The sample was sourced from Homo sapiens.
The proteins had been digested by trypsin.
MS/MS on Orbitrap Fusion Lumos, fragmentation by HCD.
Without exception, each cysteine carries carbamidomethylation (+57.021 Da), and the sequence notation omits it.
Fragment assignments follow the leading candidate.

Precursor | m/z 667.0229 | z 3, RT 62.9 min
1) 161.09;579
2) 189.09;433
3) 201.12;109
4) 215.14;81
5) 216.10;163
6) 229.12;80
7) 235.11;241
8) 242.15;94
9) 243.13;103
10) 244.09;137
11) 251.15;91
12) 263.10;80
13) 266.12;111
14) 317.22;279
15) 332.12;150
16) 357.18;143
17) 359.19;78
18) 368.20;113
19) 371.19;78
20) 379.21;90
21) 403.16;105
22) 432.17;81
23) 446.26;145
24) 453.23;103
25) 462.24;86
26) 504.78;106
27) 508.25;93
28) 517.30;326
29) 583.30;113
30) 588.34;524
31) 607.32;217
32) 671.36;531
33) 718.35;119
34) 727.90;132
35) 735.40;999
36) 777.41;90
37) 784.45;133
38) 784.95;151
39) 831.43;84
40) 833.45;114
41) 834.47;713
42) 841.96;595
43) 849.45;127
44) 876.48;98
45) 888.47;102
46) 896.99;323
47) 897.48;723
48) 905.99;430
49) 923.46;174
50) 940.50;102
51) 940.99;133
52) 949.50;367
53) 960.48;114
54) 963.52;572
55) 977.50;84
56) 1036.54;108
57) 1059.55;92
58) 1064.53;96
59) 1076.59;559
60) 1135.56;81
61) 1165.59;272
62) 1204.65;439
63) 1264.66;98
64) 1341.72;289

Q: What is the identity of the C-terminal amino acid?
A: Lysine (K)

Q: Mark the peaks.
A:
m/z 317.22: y3+
m/z 446.26: y4+
m/z 517.30: y5+
m/z 588.34: y6+
m/z 735.40: y7+
m/z 368.20: y7++
m/z 834.47: y8+
m/z 963.52: y9+
m/z 1076.59: y10+
m/z 1204.65: y11+
m/z 1341.72: y12+
m/z 671.36: y12++
m/z 727.90: y13++
m/z 784.45: y14++
m/z 841.96: y15++
m/z 905.99: y16++
m/z 949.50: y17++
m/z 189.09: b2+
m/z 432.17: b4+
m/z 923.46: b8+
m/z 462.24: b8++
m/z 1036.54: b9+
m/z 1165.59: b10+
m/z 583.30: b10++
m/z 1264.66: b11+
m/z 777.41: b14++
m/z 833.45: y15-NH3++
m/z 896.99: y16-H2O++
m/z 897.48: y16-NH3++
m/z 940.50: y17-H2O++
m/z 940.99: y17-NH3++
m/z 453.23: b8-H2O++
m/z 161.09: a2+
m/z 201.12: internal-DL-CO
m/z 215.14: internal-LE-CO
m/z 216.10: internal-SQ
m/z 229.12: internal-DL
m/z 242.15: internal-QL
m/z 243.13: internal-LE
m/z 244.09: internal-QD
m/z 251.15: internal-IH
m/z 266.12: internal-HQ
m/z 357.18: internal-QDL
m/z 371.19: internal-QLE
m/z 379.21: internal-IHQ
m/z 508.25: internal-HQLE
m/z 784.95: y14++ isotope

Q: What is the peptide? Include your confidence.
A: TSQDLIHQLEVFAAEGLK (0.99)

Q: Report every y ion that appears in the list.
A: y3, y4, y5, y6, y7, y8, y9, y10, y11, y12, y13, y14, y15, y16 and y17.

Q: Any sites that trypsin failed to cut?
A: It has none.

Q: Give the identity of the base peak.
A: At m/z 735.40: y7+, corresponding to the last 7 residues (FAAEGLK), charge 1+.